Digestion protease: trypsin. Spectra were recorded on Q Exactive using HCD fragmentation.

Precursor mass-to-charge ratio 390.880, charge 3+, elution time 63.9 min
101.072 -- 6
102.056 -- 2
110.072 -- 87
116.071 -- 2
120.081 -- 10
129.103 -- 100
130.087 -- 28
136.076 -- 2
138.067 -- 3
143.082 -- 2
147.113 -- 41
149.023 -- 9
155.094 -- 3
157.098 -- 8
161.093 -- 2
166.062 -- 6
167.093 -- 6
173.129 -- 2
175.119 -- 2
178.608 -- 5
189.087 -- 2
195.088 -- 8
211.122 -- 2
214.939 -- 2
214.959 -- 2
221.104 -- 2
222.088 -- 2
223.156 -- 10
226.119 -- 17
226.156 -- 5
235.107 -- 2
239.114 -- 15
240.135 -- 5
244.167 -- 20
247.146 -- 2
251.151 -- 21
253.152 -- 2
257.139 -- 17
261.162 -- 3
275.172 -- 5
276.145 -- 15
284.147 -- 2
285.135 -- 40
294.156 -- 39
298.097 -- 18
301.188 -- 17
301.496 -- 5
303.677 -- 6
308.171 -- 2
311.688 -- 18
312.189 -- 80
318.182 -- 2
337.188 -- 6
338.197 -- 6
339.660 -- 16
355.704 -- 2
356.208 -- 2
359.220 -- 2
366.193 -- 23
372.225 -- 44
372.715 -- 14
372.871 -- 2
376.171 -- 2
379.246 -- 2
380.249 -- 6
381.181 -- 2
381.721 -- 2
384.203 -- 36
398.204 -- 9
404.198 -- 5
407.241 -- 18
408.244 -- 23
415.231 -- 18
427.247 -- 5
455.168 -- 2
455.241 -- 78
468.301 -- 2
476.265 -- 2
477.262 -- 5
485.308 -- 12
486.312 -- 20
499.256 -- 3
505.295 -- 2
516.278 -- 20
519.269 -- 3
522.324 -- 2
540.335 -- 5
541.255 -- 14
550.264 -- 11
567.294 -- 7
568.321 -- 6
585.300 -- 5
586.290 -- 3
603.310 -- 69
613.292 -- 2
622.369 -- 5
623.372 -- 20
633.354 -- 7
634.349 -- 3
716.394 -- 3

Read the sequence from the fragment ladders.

Precursor (3+) at m/z 390.880: neutral mass 1169.618 Da.

y series from the C-terminal end, starting value H2O + H+ (19.018):
y1 147.113: +128.095 = K
y2 244.167: +97.054 = P
y3 301.188: +57.021 = G
y4 415.231: +114.043 = N
y5 516.278: +101.047 = T
y6 603.310: +87.032 = S
y7 716.394: +113.084 = L/I
Whole peptide (MH+) minus the last y ion: 454.23 = an unread stretch

With a proton (1.007) as the starting point, the b ladder from the N-terminus reads:
b2 285.135: +284.128 = possibly F + H (order not shown)
b3 384.203: +99.068 = V
b4 455.241: +71.038 = A
b5 568.321: +113.080 = L/I

Combined: [gap 284.128]VALSTNGPK. These steps give only the mass of each gap. Each L may be isoleucine.

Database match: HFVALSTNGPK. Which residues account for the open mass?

HF weighs 284.127, for the gap of 284.128.
Calculated mass 1169.619 Da; observed 1169.618 Da.

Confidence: very high
Fragment ions: 110.072 [imm H], 120.081 [imm F], 129.103 [y1-H2O], 130.087 [y1-NH3], 147.113 [y1], 161.093 [int ST-CO], 189.087 [int ST], 226.156 [y2-H2O], 244.167 [y2], 247.146 [int FV], 257.139 [a2], 285.135 [b2], 301.188 [y3], 318.182 [int FVA], 356.208 [a3], 366.193 [b3-H2O], 384.203 [b3], 398.204 [y4-NH3], 415.231 [y4], 427.247 [a4], 455.241 [b4], 499.256 [y5-NH3], 516.278 [y5], 568.321 [b5], 585.300 [y6-H2O], 586.290 [y6-NH3], 603.310 [y6], 716.394 [y7]